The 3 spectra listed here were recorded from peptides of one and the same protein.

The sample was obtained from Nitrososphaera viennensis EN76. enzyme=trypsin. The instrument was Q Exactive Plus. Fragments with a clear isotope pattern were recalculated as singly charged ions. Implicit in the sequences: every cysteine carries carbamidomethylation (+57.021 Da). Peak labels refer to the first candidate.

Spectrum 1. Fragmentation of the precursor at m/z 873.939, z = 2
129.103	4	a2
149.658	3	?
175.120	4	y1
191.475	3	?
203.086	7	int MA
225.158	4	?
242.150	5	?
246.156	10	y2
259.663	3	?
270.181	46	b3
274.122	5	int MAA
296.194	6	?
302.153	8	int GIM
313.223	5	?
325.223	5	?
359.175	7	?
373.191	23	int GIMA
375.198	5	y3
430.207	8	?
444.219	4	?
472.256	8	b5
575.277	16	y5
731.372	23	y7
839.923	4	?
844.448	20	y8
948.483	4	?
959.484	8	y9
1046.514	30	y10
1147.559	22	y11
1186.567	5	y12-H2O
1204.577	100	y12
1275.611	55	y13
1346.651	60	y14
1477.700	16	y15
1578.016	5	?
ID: VGIMAAGTSDIGVAEEAR (almost certain)

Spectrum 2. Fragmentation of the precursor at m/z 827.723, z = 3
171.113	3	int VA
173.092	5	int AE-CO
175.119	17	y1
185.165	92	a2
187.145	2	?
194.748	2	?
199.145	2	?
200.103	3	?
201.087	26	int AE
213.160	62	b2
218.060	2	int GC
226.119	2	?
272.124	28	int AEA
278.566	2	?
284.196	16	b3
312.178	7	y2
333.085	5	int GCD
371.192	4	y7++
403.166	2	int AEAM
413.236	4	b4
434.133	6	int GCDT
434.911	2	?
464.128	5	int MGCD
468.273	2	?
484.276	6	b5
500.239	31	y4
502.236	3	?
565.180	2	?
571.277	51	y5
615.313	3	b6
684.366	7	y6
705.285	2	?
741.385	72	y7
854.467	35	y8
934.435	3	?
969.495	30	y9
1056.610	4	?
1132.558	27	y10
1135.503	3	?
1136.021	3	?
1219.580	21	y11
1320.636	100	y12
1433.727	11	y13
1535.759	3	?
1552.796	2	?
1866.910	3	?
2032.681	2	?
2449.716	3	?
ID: LVAEAMGCDTITSYDIGIAGMHR (almost certain)

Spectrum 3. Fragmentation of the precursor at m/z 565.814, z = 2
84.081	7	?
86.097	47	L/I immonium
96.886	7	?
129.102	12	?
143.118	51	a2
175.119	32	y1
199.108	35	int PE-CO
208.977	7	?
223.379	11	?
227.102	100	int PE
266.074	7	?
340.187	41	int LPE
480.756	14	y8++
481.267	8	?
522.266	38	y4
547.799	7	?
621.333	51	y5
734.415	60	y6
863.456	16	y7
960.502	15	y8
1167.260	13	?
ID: GLPEIVFAER (almost certain)

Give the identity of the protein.
Putative 1-(5-phosphoribosyl)-5-amino-4-imidazole-carboxylate (AIR) carboxylase (NVIE_013930, A0A060HJD5).

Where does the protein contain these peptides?
GLPEIVFAER (47-56), VGIMAAGTSDIGVAEEAR (128-145), LVAEAMGCDTITSYDIGIAGMHR (146-168).

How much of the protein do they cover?
19% coverage, from 51 of 263 residues.